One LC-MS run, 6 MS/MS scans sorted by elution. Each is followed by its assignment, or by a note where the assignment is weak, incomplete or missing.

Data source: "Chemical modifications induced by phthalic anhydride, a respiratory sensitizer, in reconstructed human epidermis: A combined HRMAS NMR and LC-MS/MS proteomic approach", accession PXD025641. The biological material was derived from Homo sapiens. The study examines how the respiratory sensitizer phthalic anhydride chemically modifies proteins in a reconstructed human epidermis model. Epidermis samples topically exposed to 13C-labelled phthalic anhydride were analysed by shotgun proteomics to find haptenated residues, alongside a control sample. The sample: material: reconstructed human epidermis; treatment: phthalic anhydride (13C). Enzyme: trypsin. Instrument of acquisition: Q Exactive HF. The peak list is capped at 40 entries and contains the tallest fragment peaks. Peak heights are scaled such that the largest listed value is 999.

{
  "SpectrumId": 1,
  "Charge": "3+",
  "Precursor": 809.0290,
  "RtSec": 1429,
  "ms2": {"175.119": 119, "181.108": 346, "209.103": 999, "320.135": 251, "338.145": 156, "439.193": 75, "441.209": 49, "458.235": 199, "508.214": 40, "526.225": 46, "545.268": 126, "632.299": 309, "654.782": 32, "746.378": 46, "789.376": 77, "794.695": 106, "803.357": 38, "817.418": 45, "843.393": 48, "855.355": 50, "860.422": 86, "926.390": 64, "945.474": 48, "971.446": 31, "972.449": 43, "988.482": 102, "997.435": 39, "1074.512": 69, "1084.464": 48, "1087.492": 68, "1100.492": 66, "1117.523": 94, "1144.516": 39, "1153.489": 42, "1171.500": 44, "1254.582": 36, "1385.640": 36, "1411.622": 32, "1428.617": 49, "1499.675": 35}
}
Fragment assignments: none made
Assignment: none found

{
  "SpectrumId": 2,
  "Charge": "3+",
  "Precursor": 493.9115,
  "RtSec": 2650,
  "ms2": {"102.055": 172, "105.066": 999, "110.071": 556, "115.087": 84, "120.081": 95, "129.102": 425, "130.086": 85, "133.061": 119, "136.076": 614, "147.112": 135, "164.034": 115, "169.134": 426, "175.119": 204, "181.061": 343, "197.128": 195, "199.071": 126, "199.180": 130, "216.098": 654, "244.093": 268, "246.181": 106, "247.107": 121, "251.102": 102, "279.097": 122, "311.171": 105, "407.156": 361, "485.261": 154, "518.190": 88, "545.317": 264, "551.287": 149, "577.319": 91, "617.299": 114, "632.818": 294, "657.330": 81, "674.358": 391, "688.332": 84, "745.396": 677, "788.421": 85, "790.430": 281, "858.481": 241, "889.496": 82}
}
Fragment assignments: none made
Assignment: no peptide assigned

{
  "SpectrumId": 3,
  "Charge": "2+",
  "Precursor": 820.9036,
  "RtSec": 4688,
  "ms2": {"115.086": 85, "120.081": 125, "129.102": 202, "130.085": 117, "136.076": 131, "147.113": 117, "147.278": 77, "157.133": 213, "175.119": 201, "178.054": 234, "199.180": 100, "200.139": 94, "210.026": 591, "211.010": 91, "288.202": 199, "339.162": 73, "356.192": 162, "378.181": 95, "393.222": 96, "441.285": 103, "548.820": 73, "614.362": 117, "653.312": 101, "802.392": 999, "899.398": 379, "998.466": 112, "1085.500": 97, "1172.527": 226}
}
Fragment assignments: none made
Assignment: not identified

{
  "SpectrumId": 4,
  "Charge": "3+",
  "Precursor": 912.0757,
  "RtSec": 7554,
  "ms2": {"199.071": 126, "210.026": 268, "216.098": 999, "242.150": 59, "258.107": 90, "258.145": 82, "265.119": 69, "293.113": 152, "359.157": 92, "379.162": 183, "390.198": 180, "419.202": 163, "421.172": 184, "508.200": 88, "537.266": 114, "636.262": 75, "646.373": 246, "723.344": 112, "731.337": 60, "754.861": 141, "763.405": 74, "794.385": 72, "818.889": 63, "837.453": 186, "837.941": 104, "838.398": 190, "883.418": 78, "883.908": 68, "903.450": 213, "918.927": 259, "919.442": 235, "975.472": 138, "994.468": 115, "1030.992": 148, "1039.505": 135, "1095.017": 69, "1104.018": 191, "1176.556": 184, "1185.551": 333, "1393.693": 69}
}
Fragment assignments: none made
Assignment: no peptide assigned

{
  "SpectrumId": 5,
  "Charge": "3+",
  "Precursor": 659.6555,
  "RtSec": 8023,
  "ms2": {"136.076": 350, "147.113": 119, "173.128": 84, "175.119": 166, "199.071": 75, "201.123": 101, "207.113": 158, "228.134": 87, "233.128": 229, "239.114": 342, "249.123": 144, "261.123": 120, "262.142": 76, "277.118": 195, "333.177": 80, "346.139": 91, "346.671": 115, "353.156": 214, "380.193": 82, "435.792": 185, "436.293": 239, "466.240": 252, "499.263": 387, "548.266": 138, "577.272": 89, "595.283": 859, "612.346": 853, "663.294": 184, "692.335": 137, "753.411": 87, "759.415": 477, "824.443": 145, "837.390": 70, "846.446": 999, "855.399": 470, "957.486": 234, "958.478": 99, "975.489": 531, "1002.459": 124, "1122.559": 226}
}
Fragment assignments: 136.076 -> Y immonium, 173.128 -> a2, 175.119 -> y1, 201.123 -> b2, 466.240 -> y3, 577.272 -> y4-H2O, 595.283 -> y4
Assignment: SLVVSWSPPAGDWEQYR, probability 80%

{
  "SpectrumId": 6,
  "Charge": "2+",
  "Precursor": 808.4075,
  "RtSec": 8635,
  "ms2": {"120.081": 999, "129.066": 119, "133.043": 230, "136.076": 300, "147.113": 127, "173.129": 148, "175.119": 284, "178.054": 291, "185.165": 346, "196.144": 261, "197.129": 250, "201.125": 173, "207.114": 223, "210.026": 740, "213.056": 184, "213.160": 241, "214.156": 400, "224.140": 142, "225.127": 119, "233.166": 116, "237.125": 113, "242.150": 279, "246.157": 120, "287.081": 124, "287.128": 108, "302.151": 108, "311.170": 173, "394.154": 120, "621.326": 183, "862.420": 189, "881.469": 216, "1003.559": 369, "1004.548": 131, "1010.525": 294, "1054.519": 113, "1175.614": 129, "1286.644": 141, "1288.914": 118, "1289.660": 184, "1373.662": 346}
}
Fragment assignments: none made
Assignment: unidentified